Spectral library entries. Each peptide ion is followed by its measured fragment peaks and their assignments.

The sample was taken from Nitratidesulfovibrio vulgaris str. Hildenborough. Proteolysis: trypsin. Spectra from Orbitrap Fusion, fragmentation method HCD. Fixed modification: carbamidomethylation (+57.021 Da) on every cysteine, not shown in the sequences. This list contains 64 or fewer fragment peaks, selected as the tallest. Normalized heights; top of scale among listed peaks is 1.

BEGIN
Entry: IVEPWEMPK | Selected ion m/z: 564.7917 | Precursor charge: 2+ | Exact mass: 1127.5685
1) [120.081,0.03]
2) [129.103,0.03] [y1-18]
3) [130.066,0.01]
4) [130.086,0.02] [y1-17]
5) [131.071,0.05]
6) [133.087,1.00]
7) [147.114,0.05] [y1]
8) [159.092,0.07] [imm W]
9) [173.475,0.05]
10) [173.484,0.03]
11) [175.097,0.05]
12) [177.113,0.38]
13) [181.098,0.01]
14) [185.071,0.02]
15) [185.156,0.01]
16) [185.166,0.69] [a2]
17) [185.176,0.01]
18) [201.124,0.03] [int. VE-28]
19) [209.093,0.03]
20) [213.161,0.39] [b2]
21) [221.139,0.08]
22) [226.156,0.03] [y2-18]
23) [229.119,0.05] [int. VE]
24) [244.167,0.20] [y2]
25) [256.145,0.02] [int. PW-28]
26) [265.166,0.03]
27) [283.177,0.03]
28) [284.140,0.06] [int. PW]
29) [294.183,0.02]
30) [299.104,0.01]
31) [309.193,0.01]
32) [316.131,0.08] [int. WE]
33) [342.205,0.04] [b3]
34) [375.208,0.12] [y3]
35) [394.195,0.12] [y6^2]
36) [395.173,0.07] [int. EPW-18]
37) [413.184,0.22] [int. EPW]
38) [430.145,0.01]
39) [447.172,0.02] [int. WEM]
40) [459.282,0.02]
41) [486.242,0.01] [y4-18]
42) [496.221,0.03]
43) [502.276,0.01]
44) [503.309,0.02]
45) [504.251,0.09] [y4]
46) [516.230,0.03]
47) [524.217,0.10]
48) [542.229,0.05] [int. EPWE]
49) [544.225,0.11] [int. PWEM]
50) [547.336,0.18]
51) [555.265,0.04]
52) [555.766,0.04]
53) [573.314,0.04]
54) [597.269,0.01]
55) [673.271,0.06]
56) [690.331,0.11] [y5]
57) [716.275,0.02]
58) [717.277,0.03]
59) [772.338,0.01]
60) [787.384,0.54] [y6]
61) [833.292,0.04]
62) [898.418,0.19] [y7-18]
63) [916.427,0.29] [y7]
64) [1015.494,0.10] [y8]
END
Assignment confidence: 99%